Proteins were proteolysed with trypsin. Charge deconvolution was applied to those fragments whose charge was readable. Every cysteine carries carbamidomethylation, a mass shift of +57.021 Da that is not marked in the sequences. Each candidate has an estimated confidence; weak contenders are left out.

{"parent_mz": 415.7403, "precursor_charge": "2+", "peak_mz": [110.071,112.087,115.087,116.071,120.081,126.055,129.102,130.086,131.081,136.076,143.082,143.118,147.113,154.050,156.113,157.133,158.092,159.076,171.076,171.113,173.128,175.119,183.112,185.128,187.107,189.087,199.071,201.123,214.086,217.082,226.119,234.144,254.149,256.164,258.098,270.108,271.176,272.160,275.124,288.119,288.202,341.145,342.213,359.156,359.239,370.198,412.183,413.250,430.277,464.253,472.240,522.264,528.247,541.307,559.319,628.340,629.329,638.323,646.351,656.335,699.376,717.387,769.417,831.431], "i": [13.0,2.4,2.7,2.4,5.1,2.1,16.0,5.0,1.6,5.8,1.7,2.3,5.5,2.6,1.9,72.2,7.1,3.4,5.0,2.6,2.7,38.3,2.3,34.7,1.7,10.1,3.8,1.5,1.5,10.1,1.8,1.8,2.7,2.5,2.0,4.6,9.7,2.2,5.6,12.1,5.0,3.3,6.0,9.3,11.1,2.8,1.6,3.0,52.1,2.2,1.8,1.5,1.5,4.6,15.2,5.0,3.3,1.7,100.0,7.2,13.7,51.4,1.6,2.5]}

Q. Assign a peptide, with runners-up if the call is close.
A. LASEAALR
Chance of being right: 0.99

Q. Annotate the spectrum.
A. 175.12: y1, 288.20: y2, 359.24: y3, 430.28: y4, 559.32: y5, 646.35: y6, 717.39: y7, 185.13: b2, 272.16: b3, 472.24: b5, 158.09: y1-NH3, 271.18: y2-NH3, 342.21: y3-NH3, 413.25: y4-NH3, 541.31: y5-H2O, 628.34: y6-H2O, 629.33: y6-NH3, 699.38: y7-H2O, 254.15: b3-H2O, 157.13: a2, 115.09: int. AA-CO, 131.08: int. AS-CO, 143.08: int. AA, 159.08: int. AS, 189.09: int. SE-CO, 199.07: int. SE-H2O, 217.08: int. SE, 256.16: int. AAL, 270.11: int. ASE-H2O, 288.12: int. ASE, 359.16: int. ASEA, 112.09: imm(R-NH3)

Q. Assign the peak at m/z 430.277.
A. Assignment for m/z 430.277: y4, i.e. the last 4 residues (AALR), charge 1+.

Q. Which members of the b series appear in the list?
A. b2, b3 and b5.

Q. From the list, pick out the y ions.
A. y1, y2, y3, y4, y5, y6 and y7.

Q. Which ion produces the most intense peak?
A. m/z 646.351 is labelled y6, which refers to the last 6 residues (SEAALR), charge 1+.